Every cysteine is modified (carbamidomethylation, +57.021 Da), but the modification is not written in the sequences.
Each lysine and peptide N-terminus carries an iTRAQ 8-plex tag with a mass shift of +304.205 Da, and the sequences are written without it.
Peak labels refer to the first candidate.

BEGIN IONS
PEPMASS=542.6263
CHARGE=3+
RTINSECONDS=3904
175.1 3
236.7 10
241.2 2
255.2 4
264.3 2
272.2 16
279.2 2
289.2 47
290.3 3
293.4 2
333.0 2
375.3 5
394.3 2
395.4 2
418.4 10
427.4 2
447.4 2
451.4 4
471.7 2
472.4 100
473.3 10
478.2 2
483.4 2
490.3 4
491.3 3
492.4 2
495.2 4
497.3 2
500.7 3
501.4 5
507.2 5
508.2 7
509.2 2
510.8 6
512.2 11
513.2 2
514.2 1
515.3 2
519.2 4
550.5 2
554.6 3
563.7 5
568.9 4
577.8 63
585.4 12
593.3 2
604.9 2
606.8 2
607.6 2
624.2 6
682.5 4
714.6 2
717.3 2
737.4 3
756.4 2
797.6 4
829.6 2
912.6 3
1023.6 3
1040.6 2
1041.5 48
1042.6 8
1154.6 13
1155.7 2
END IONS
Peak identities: 175.1 [y1 +R], 375.3 [y3 +SL], 472.4 [y4 +P], 236.7 [y4^2], 585.4 [y5 +I], 293.4 [y5^2], 554.6 [y9^2], 418.4 [b1 +L], 682.5 [b3 +TY], 797.6 [b4 +D], 912.6 [b5 +D], 1041.5 [b6 +E], 1154.6 [b7 +I], 577.8 [b7^2], 501.4 [b2-H2O], 1023.6 [b6-H2O], 512.2 [b6-H2O^2], 568.9 [b7-H2O^2], 473.3 [y4 13C], 1042.6 [b6 13C], 1155.7 [b7 13C]
ID: LTYDDEIPSLR [almost certain]
Mods: only the fixed ones | Theoretical neutral mass: 1624.8615 Da | Mass error: -2.7 ppm | Share of listed intensity explained: 65% | Backbone bonds with an ion: 9 of 10 | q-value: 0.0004 | Protein match: DIS3 homolog, exosome endoribonuclease and 3'-5' exoribonuclease (Dis3, F7EPZ4) | Residues the ladder does not order: S9-L10

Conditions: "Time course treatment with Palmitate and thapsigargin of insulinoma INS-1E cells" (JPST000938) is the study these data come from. Sample species: Rattus rattus. Experimental condition: material: INS-1E insulinoma cells; strain: INS-1E. Protease for the digest: trypsin. Fragmentation was carried out by CID, with LTQ Orbitrap Velos as the instrument. Fragment tolerance: 0.5 m/z.